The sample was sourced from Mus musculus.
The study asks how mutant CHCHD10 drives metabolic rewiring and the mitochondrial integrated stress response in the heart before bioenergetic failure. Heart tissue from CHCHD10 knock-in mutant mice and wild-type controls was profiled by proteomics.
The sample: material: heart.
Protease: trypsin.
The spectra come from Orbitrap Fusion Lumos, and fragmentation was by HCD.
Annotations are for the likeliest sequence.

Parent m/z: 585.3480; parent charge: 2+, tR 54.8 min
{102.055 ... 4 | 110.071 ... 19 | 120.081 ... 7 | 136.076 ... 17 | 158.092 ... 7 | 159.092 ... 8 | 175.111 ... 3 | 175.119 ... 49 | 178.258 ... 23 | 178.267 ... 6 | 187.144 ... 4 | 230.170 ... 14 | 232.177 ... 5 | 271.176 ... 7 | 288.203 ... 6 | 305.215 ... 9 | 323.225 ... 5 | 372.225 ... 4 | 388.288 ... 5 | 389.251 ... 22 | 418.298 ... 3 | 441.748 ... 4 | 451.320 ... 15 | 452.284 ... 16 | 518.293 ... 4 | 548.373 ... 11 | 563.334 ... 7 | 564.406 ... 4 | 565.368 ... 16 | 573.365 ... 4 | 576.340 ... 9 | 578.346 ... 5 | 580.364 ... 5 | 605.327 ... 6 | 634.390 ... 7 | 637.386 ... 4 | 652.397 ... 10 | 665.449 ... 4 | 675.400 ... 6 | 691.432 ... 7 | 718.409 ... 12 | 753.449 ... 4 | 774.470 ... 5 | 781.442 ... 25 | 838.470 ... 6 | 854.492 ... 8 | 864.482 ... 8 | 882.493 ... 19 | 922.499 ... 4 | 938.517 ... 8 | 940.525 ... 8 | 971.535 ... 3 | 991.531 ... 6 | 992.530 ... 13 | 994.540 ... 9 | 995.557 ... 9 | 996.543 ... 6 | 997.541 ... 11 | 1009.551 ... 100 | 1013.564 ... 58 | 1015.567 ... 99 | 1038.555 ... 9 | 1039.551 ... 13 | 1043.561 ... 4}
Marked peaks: 175.119 = y1+; 288.203 = y2+; 389.251 = y3+; 518.293 = y4+; 605.327 = y5+; 718.409 = y6+; 452.284 = b1+; 565.368 = b2+; 652.397 = b3+; 781.442 = b4+; 882.493 = b5+; 158.092 = y1-NH3+; 271.176 = y2-NH3+; 372.225 = y3-NH3+; 634.390 = b3-H2O+; 864.482 = b5-H2O+; 753.449 = a4+; 576.340 = precursor-H2O++; 102.055 = E immonium; 120.081 = F immonium; 305.215 = tag ion
Proposed sequence: [TMTpro]-FISETLR (0.99)
Chemical formula: C47[13C]7H89N11[15N]2O15 | Explained intensity: 31% | Bond coverage: 6 of 6 | Protein's organism: Mus musculus | Measured neutral mass: 1168.681 Da | Order taken from the database: none
Probable second peptide in the scan: [TMTpro]-SVSLYYTGEK[TMTpro]/3 at m/z 585.67, with 451.320 = y1+; 578.346 = b3+; 580.364 = y2+; 637.386 = y3+; 691.432 = b4+; 854.492 = b5+